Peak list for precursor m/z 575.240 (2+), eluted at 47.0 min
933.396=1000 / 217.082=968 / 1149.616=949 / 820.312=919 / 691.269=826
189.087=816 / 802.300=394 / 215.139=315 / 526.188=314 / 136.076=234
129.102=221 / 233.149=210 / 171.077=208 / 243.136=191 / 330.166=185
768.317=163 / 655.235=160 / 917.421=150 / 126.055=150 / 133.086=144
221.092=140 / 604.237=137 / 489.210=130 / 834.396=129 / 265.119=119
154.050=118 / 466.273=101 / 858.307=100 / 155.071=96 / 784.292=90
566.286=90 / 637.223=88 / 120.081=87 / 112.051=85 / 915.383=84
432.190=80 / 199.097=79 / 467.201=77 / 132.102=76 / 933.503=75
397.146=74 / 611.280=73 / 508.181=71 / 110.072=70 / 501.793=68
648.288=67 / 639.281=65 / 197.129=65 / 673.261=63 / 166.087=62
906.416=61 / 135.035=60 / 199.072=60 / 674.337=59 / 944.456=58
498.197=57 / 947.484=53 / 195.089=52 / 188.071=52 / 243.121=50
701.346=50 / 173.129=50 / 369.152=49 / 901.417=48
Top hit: SEIESDGHEF [0.99]
PTMs: none
Chemical formula: C48H68N12O21
Share of listed intensity explained: 55%
Bonds covered: 7 of 9
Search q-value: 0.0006
Organism: Homo sapiens
Precursor neutral mass: 1148.465 Da
Residues the ladder does not order: S1-E2, H8-E9
Assigned peaks: y1 +F (166.09) | y3 +HE (432.19) | y4 +G (489.21) | y5 +D (604.24) | y6 +S (691.27) | y7 +E (820.31) | y8 +I (933.40) | y8 2+ (467.20) | b2 +SE (217.08) | b3 +I (330.17) | y6-H2O (673.26) | y7-H2O (802.30) | y8-H2O (915.38) | b2-H2O (199.07) | a2 (189.09) | internal GH (195.09) | internal EI-CO (215.14) | internal EI (243.14) | internal SDGH (397.15) | Imm-H (110.07) | Imm-F (120.08)

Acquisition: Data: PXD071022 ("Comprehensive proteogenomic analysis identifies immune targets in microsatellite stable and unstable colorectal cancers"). Species sampled: Homo sapiens. Conditions of this sample: material: primary tumor tissue (colon); clinical group: colorectal adenocarcinoma; extract: HLA class I peptides (W6/32 immunoprecipitation). Protease treatment was omitted before the peptides were measured. The measurements were made on Orbitrap Ascend.